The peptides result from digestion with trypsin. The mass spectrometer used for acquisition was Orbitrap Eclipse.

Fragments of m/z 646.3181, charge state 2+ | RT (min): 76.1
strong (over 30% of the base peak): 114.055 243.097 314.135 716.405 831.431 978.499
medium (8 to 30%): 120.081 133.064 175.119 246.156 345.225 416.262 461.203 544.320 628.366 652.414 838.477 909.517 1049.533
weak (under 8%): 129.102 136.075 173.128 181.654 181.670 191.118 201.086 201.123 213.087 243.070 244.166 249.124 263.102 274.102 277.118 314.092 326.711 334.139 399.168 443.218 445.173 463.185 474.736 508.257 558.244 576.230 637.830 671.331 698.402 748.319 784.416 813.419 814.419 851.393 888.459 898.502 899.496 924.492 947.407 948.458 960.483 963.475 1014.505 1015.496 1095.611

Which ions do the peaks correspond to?
175.119,y1
246.156,y2
345.225,y3
416.262,y4
544.320,y5
716.405,y7
831.431,y8
978.499,y9
1049.533,y10
114.055,b1
243.097,b2
314.135,b3
461.203,b4
576.230,b5
748.319,b7
947.407,b9
813.419,y8-H2O
960.483,y9-H2O
201.086,EA internal
263.102,FD internal
334.139,AFD internal
463.185,EAFD internal
120.081,immonium F

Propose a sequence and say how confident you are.
[Acetyl]-AEAFDATQAVAR [almost certain]
Looks chimeric with: FETELLDHMR/2 at m/z 645.81, with b2 277.118, y3 443.218, y4 558.244, y5 671.331, y6 784.416, y8 1014.505